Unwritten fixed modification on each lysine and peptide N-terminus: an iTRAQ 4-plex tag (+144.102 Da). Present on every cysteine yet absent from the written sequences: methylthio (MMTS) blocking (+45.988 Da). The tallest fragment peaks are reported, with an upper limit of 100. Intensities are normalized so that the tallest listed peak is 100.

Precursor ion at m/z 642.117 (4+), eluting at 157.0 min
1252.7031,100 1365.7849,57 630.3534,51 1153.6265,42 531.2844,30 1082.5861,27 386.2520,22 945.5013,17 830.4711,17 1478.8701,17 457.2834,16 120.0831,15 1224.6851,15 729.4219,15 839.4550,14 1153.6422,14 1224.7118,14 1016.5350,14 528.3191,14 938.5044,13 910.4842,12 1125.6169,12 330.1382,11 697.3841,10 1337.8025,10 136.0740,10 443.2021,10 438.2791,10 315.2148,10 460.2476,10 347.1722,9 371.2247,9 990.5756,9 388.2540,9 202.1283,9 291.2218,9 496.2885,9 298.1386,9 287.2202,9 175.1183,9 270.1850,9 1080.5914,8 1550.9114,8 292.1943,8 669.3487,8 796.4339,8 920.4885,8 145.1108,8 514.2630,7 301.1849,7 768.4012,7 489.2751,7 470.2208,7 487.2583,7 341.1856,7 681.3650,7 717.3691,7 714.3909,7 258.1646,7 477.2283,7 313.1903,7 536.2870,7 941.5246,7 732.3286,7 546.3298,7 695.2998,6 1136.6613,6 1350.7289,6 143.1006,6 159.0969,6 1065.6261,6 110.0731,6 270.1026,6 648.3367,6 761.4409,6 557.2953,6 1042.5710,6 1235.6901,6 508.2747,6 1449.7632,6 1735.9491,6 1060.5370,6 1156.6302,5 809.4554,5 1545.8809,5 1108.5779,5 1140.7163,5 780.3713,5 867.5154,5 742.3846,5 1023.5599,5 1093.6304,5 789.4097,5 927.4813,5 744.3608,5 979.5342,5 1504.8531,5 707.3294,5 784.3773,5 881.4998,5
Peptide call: GLAAATARPEAVILAADTVVALGDR, 99%
Modifications: only the fixed ones
Elemental formula: C109[13C]3H193N32[15N]O35
Explained intensity: 50%
Bonds covered: 19 of 24
From protein: dTTP/UTP pyrophosphatase (DN052_11035, A0A2W1K3B8)
Protein's organism: Acidithiobacillus ferrooxidans
Stretches of unproven order: T6-E10, G23-D24
Matched peaks:
y_1	175.1183
b_1	202.1283
a_2	287.2202
internal-PEA	298.1386
b_2	315.2148
y_3-NH3	330.1382
y_3	347.1722
internal-TVVA	371.2247
b_3	386.2520
b_4	457.2834
y_4	460.2476
y_5-NH3	514.2630
b_5	528.3191
y_5	531.2844
y_6	630.3534
y_7	729.4219
y_8	830.4711
b_18-NH3^2	910.4842
y_9-H2O	927.4813
y_9	945.5013
y_10	1016.5350
b_10	1082.5861
b_11	1153.6422
a_12	1224.7118
b_12-NH3	1235.6901
b_12	1252.7031
b_13	1365.7849
b_14	1478.8701
b_17	1735.9491

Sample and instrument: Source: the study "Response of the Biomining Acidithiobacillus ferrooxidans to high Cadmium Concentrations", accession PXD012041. Source organism: Acidithiobacillus ferrooxidans ATCC 53993. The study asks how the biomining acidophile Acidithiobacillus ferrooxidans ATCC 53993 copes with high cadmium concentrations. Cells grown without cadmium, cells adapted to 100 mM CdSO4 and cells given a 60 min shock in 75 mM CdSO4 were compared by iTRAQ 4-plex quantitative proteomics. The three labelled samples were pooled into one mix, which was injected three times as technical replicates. Protease for the digest: trypsin. Instrument: TripleTOF 5600.